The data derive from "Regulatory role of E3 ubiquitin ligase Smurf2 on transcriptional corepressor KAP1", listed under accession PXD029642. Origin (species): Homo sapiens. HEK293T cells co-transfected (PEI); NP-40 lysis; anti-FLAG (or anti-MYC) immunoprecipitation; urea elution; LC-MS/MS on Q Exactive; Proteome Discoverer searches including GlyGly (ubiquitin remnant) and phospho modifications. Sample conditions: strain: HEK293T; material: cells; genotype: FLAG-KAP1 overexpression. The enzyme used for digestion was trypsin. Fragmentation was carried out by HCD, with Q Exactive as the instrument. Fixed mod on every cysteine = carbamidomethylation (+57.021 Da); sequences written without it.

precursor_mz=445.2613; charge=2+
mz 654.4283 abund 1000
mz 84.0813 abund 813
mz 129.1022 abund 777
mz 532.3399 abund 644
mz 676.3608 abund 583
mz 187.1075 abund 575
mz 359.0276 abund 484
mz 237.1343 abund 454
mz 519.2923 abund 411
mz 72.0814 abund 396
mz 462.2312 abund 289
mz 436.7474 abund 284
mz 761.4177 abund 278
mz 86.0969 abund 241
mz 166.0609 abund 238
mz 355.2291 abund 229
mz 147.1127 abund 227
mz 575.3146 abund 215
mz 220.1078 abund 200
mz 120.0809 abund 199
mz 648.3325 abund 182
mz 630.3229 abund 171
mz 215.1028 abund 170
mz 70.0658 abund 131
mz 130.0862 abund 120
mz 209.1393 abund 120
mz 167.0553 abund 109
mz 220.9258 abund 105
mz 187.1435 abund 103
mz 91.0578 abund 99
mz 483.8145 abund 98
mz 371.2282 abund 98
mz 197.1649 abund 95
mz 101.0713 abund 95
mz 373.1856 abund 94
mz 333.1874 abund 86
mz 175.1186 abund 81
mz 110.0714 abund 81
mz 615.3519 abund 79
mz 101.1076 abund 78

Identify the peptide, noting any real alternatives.
KLEPFQK
Reliability: 99%

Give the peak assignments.
P immonium (70.0658) | K-17 immonium (84.0813) | L/I immonium (86.0969) | Q immonium (101.0713) | a1 (101.1076) | F immonium (120.0809) | y1-18 (129.1022) | y1-17 (130.0862) | y1 (147.1127) | b3 (371.2282) | internal PFQ (373.1856) | prec-17^2+ (436.7474) | y4 (519.2923) | b5 (615.3519) | y5-18 (630.3229) | y5 (648.3325) | y6 (761.4177)
Likely also present: DVTLEASR, charge 2, m/z 445.73; its peaks: y1 (175.1186) | b2 (215.1028) | y3 (333.1874) | y4 (462.2312) | y5 (575.3146) | y6 (676.3608)